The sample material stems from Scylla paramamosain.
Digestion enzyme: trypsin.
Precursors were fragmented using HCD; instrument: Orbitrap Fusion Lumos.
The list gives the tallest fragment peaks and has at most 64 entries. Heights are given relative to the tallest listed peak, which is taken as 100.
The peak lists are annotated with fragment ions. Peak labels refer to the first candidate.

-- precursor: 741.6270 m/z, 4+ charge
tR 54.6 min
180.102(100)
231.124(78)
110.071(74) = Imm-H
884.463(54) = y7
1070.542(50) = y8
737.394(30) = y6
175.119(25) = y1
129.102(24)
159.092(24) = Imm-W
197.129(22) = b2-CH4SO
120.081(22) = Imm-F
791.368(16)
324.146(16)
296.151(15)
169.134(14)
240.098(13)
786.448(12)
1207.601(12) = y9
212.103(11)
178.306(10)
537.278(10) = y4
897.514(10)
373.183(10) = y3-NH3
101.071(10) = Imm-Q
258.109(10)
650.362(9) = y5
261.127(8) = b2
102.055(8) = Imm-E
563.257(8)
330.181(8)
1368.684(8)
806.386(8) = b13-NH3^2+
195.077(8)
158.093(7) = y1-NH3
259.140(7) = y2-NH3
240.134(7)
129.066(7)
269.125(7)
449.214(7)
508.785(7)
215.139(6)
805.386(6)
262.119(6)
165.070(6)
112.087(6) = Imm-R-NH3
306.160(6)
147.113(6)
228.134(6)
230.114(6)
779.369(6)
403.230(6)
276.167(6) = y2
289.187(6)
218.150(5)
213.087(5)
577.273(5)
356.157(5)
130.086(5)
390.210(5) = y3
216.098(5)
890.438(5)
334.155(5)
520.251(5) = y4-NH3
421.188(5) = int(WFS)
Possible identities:
1) LM(+15.99)QELNDERLLEQKHWFSLFNTR, probability 0.90
PTMs: oxidation on M2
Formula: C132H203N37O39S
Calculated monoisotopic mass: 2962.4760 Da
Precursor mass error: +1.0 ppm
Measured neutral mass: 2962.479 Da
Residues whose order the peaks leave open: L1-M2, Q3-K14